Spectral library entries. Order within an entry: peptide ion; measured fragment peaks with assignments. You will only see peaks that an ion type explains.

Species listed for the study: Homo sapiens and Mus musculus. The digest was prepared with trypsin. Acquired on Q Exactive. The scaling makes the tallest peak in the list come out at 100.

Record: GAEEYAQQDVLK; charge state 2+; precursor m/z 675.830
	964.511 : 100% y8
	801.447 : 75% y7
	730.409 : 49% y6
	129.066 : 40% b2
	258.109 : 39% b3
	1093.550 : 39% y9
	260.197 : 32% y2
	713.387 : 30% y6-NH3
	259.092 : 29% int EE
	136.076 : 24% imm Y
	474.292 : 20% y4
	241.083 : 15% int EE-H2O
	387.151 : 13% b4
	147.113 : 13% y1
	359.265 : 12% y3
	130.086 : 10% y1-NH3
	129.102 : 10% y1-H2O
	231.097 : 5% int EE-CO
Certainty: 99%

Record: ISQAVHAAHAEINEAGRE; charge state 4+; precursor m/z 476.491
	432.220 : 100% y4
	675.303 : 85% y6
	1115.559 : 75% b11
	361.182 : 64% y3
	788.387 : 63% y7
	1404.656 : 54% y13
	216.098 : 53% int SQ
	561.264 : 48% y5
	287.135 : 47% y2-NH3
	1789.853 : 43% y17
	917.432 : 27% y8
	988.467 : 26% y9
	915.471 : 25% b9
	1267.589 : 25% y12
	1503.737 : 22% y14
	209.104 : 21% int HA
	1772.832 : 21% y17-NH3
	1125.527 : 20% y10
	1387.640 : 20% y13-NH3
	173.129 : 20% a2
	787.887 : 19% y15²⁺
	1087.561 : 18% a11
	1684.802 : 14% y16-H2O
	308.173 : 13% int AVH
	280.141 : 12% int HAA
Certainty: 99%

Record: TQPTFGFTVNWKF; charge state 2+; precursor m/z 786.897
	1343.668 : 100% y11
	230.114 : 76% b2
	120.080 : 34% imm F
	294.182 : 25% y2
	1145.569 : 24% y9
	199.108 : 23% int PT
	594.301 : 20% y4
	159.092 : 19% imm W
	171.113 : 16% int PT-CO
	212.103 : 13% b2-H2O
	998.508 : 12% y8
	315.181 : 9% int WK
	1326.673 : 8% y11-NH3
	794.420 : 8% y6
	181.097 : 8% int PT-H2O
	301.128 : 7% int NW
	166.087 : 5% y1
Certainty: 99%